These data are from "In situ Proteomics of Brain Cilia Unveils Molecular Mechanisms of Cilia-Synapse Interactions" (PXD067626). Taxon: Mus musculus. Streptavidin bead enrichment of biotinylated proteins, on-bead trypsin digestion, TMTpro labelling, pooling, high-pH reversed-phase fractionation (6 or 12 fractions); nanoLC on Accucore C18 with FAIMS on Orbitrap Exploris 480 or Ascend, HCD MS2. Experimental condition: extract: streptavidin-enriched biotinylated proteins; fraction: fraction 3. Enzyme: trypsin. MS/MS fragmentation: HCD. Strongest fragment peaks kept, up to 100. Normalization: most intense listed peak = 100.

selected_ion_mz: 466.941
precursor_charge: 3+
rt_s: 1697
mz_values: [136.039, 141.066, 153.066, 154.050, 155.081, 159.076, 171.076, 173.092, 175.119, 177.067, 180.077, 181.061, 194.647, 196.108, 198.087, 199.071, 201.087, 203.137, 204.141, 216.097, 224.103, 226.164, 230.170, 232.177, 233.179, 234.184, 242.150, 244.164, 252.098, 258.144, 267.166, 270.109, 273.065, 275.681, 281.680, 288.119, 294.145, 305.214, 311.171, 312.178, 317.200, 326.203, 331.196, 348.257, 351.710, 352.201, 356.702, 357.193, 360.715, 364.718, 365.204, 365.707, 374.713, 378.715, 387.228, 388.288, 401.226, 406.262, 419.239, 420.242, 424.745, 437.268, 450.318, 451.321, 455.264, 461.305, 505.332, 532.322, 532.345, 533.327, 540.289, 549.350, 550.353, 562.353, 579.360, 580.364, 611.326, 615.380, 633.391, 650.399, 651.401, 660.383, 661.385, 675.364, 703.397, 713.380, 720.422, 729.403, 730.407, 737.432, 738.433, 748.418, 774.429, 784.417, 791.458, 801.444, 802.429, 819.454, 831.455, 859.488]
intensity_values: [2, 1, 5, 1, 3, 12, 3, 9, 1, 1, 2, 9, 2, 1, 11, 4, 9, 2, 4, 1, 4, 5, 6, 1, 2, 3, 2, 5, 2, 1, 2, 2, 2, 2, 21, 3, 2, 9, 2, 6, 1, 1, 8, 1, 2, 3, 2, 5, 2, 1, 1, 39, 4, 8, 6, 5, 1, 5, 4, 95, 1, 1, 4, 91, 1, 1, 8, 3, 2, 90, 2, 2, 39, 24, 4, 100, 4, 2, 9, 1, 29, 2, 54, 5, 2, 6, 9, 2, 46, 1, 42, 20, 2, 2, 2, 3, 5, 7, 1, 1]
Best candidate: (+304.21)-DLQSAEK(+304.21)
Chance of being right: 99%
PTMs: a TMTpro tag on the N-terminus and a TMTpro tag on K7; Calculated monoisotopic mass: 1397.8011 Da; Share of listed intensity explained: 73%; Bonds covered: 6 of 6; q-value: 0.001; Protein match: Synaptotagmin-1 (Syt1, P46096); Position in protein: 261-267; Protein's organism: Mus musculus
Fragment ions: y2 = 580.36, b1 = 420.24, y1 = 451.32, b2 = 533.33, b3 = 661.39, b4-H2O = 730.41, y4 = 738.43, y3 = 651.40, y2-H2O = 562.35, y2-H2O++ = 281.68, b4 = 748.42, int SA = 159.08, int QS-H2O = 198.09, whole tag = 305.21, y4-H2O = 720.42, int AE = 201.09, a3 = 633.39, int AE-CO = 173.09, a2 = 505.33, b5 = 819.45, y1++ = 226.16, b5-NH3 = 802.43, b5-H2O = 801.44, int SAE = 288.12, int LQ = 242.15, int SAE-H2O = 270.11, a5 = 791.46, y4-H2O++ = 360.72, y3-H2O++ = 317.20, y5-H2O++ = 424.75, y3++ = 326.20, int SA-H2O = 141.07, int QS = 216.10